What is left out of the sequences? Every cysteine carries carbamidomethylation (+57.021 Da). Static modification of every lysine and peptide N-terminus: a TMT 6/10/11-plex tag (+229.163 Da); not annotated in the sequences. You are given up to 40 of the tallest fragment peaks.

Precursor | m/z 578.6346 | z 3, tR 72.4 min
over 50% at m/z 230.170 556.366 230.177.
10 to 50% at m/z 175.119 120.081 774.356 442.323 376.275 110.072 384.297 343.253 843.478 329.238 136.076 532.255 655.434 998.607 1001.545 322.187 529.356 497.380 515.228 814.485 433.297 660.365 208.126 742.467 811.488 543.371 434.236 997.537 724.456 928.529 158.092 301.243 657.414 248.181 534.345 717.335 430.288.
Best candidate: LVNVSSMGGGAPMER
Confidence in the match: 99%
Monoisotopic mass: 1732.8803 Da
Error: +1.0 ppm
Explained intensity: 46%
Backbone bonds with an ion: 9 of 14
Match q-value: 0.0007
Taxon: Homo sapiens
Order taken from the database: S6-M7, G9-A11, P12-E14
Peak labels:
158.092 → y1-NH3
175.119 → y1
230.170 → whole tag
343.253 → b1
442.323 → b2
515.228 → y4-NH3
532.255 → y4
556.366 → b3
655.434 → b4
717.335 → y7
724.456 → b5-H2O
742.467 → b5
774.356 → y8
811.488 → b6-H2O

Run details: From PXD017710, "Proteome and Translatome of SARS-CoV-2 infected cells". The specimen is from Homo sapiens. The sample: run type: fraction series; material: cells; fraction: 5. Proteins were subjected to digestion with trypsin. Measured on Q Exactive HF (HCD).